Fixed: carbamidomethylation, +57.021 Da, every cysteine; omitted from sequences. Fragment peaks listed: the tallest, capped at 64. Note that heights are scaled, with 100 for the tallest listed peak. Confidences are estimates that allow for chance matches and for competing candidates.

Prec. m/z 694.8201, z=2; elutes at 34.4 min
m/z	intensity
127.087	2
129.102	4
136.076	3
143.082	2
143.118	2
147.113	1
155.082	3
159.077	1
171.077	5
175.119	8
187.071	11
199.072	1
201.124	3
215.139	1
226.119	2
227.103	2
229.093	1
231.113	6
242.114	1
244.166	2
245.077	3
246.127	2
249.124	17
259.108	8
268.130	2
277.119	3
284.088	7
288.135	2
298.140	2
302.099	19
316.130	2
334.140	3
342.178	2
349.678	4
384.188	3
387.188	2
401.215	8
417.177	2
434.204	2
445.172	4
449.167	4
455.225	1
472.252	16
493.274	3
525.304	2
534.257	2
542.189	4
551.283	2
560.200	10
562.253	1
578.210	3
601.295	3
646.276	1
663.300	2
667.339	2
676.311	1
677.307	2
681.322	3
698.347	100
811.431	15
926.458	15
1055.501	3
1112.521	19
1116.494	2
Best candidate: EFGEDIPEAPER
Probability: 0.99
Mods: none
Calculated monoisotopic mass: 1387.6256 Da
Error: +0.1 ppm
Protein match: Asparagine--tRNA ligase, cytoplasmic (NARS1, O43776)
Protein positions: 414-425
Species: Homo sapiens
Annotated peaks:
- 159.077: internal GE-CO
- 175.119: y1
- 187.071: internal GE
- 227.103: internal PE
- 245.077: internal ED
- 249.124: a2
- 259.108: b2-H2O
- 277.119: b2
- 284.088: internal GED-H2O
- 298.140: internal PEA
- 302.099: internal GED
- 316.130: b3-H2O
- 334.140: b3
- 349.678: y6++
- 384.188: y3-NH3
- 401.215: y3
- 445.172: b4-H2O
- 449.167: internal FGED
- 455.225: y4-NH3
- 472.252: y4
- 560.200: b5-H2O
- 578.210: b5
- 601.295: y5
- 681.322: y6-NH3
- 698.347: y6
- 811.431: y7
- 926.458: y8
- 1055.501: y9
- 1112.521: y10

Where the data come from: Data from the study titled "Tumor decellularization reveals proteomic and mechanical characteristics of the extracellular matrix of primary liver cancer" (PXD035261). The sample analysed here came from Homo sapiens. Protein digestion was performed with trypsin. The spectra come from Orbitrap Fusion Lumos, and fragmentation was by HCD.